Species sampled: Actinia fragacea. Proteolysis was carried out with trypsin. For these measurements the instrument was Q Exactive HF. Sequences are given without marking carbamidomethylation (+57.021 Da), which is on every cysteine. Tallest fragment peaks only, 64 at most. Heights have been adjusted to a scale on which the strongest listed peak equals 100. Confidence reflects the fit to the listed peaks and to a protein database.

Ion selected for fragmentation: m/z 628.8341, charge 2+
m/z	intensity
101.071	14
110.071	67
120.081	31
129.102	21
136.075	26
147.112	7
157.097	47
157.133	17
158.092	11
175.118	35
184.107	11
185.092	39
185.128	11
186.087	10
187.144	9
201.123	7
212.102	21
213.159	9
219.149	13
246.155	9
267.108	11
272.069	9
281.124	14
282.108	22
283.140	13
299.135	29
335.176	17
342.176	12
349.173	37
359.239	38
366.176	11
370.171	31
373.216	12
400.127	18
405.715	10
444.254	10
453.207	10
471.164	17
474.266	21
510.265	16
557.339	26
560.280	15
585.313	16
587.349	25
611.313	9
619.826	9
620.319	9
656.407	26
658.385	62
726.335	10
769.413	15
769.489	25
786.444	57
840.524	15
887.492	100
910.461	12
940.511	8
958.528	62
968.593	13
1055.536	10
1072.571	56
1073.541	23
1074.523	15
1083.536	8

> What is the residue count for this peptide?
It contains 12 residues.

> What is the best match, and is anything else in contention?
SPNASQALELAR
Reliability: firm
Competing matches: none close

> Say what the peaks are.
imm(Q) = 101.071, a2 = 157.097, y1-NH3 = 158.092, y1 = 175.118, b2 = 185.092, y2 = 246.155, b3-H2O = 281.124, b3-NH3 = 282.108, int. PNA = 283.140, b3 = 299.135, a4 = 342.176, y3 = 359.239, b4 = 370.171, y8²⁺ = 444.254, y11²⁺ = 585.313, prec-H2O²⁺ = 619.826, prec-NH3²⁺ = 620.319, y8 = 887.492, y9-H2O = 940.511, y9 = 958.528, y10-NH3 = 1055.536, y10 = 1072.571
Apparently also in the isolation window: HEVPPHIYAITDTAYR, 3+, precursor 628.32. Ions: b2 = 267.108, b3 = 366.176, y4 = 510.265, b5 = 560.280, y6 = 726.335, y8 = 910.461